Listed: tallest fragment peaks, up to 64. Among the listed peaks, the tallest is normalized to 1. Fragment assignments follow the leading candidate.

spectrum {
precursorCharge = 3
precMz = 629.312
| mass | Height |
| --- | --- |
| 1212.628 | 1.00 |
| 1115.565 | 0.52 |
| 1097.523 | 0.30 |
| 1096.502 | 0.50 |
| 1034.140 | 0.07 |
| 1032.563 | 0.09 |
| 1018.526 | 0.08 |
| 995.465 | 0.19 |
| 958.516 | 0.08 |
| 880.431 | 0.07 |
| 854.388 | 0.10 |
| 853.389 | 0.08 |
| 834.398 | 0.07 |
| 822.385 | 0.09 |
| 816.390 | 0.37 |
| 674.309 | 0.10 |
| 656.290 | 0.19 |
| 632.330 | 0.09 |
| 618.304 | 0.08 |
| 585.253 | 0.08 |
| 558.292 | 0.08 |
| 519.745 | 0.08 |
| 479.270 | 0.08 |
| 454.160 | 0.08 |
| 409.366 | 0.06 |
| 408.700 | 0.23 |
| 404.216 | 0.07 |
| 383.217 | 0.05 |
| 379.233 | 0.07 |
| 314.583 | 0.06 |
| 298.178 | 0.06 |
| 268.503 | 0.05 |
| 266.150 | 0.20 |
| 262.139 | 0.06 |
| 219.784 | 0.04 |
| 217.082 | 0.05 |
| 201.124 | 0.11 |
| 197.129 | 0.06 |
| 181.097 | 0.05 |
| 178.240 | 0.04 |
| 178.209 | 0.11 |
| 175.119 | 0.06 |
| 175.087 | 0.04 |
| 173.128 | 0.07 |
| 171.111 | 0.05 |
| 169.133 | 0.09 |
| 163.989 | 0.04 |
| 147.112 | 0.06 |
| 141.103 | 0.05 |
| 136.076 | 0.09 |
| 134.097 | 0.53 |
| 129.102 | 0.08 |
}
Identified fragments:
y11 1212.628
y10 1115.565
y7-H2O 816.390
y7-H2O²⁺ 408.700
internal-APP 266.150
b7-H2O 656.290
b7 674.309
y6 632.330
y10²⁺ 558.292
b6-H2O 585.253
y1-H2O 129.102
y9 1018.526
y7 834.398
internal-LAPP 379.233
y4 404.216
y2 262.139
y1 147.112
b2 217.082
internal-GL 171.111
Ranking:
  ESDTGLAPPALW[Oxidation]DLAADK | 0.90
Mods: oxidation on W12 | Calculated monoisotopic mass: 1884.9105 Da | Matched intensity: 49% | Cleavages seen: 9 of 17

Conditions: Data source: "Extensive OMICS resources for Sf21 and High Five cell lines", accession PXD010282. Organisms in this study: Spodoptera frugiperda and Trichoplusia ni. Proteins were cut into peptides with trypsin. Fragment m/z values are singly charged equivalents where a charge could be assigned, and as recorded otherwise.